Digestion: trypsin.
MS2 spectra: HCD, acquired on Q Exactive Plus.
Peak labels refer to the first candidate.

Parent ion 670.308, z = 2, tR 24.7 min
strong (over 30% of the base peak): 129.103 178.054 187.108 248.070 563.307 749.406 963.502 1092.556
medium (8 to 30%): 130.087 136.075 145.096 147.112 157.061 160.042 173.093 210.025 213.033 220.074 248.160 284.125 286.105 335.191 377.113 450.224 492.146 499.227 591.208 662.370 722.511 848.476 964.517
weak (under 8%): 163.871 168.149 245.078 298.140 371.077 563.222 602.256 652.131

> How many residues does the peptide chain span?
12 amino acid residues.

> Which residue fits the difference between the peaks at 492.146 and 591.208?
Difference 99.062, in line with valine (V) (residue mass 99.068).

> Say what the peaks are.
129.10 is y1-H2O | 130.09 is y1-NH3 | 147.11 is y1 | 187.11 is internal VS | 220.07 is a2 | 245.08 is internal ED | 248.07 is b2 | 248.16 is y2 | 335.19 is y3 | 377.11 is b3 | 450.22 is y4 | 492.15 is b4 | 563.31 is y5 | 591.21 is b5 | 662.37 is y6 | 749.41 is y7 | 848.48 is y8 | 963.50 is y9 | 1092.56 is y10

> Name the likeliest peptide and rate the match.
SC(cam)EDVSVIDSTK (confidence 99%)

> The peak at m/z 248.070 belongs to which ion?
mz=248.070; ion=b2; description=the first 2 residues (SC), charge 1+

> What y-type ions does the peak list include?
y1, y2, y3, y4, y5, y6, y7, y8, y9 and y10.

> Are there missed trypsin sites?
No site was missed.

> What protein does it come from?
IPT/TIG domain-containing protein (tgrM1, Q54IJ6), residues 740 to 751.